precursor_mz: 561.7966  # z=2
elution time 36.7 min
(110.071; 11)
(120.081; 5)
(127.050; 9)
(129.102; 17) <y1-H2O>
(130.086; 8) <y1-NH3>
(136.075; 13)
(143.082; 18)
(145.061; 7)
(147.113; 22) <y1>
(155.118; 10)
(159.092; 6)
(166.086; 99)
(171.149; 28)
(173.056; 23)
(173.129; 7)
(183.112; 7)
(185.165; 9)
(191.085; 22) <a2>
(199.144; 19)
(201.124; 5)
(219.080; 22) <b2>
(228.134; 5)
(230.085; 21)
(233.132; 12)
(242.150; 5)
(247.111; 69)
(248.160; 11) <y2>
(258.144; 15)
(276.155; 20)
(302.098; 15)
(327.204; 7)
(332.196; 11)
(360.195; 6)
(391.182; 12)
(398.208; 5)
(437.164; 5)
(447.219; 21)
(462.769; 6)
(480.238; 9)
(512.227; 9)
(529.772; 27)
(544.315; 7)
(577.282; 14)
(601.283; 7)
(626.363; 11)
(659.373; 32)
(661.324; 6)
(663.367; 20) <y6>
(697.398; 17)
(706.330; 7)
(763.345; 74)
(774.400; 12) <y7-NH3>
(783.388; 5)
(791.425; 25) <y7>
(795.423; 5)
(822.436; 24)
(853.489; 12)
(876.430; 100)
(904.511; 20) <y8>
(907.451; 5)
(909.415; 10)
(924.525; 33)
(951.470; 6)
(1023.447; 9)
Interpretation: SMIQSNTLTK [probable, 90%]
Mods: none
Formula: C46H83N13O17S
Theoretical neutral mass: 1121.5751 Da
Mass error: +3.2 ppm
Share of listed intensity explained: 16%
Backbone bonds with an ion: 5 of 9
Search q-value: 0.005
Source protein: Serine/threonine-protein kinase MRCK beta (Cdc42bpb, Q7TT49)
Protein positions: 417-426
Measured neutral mass: 1121.579 Da
Order not shown by the fragments: S1-M2, S5-L8
Probably co-isolated: VVAGVASALAHK [z=2] - b2 199.144, b4 327.204, y6 626.363, y7 697.398, y9 853.489, y10 924.525

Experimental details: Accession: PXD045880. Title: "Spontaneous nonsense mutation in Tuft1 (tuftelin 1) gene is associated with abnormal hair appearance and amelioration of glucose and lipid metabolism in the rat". Organism(s): Rattus norvegicus. Liver powder solubilised in 1% SDS, reduced with TCEP, alkylated with MMTS, SP4 cleanup, Lys-C/trypsin digestion, C18 desalting; 50 cm C18 nanoLC, 120 min gradient, Orbitrap Exploris 480 DDA with FAIMS (-40/-60 V). The sample: strain: BXH6 recombinant inbred; material: liver; genotype: wild type. Proteolytic enzyme: trypsin. Run on Orbitrap Exploris 480, fragmented with HCD.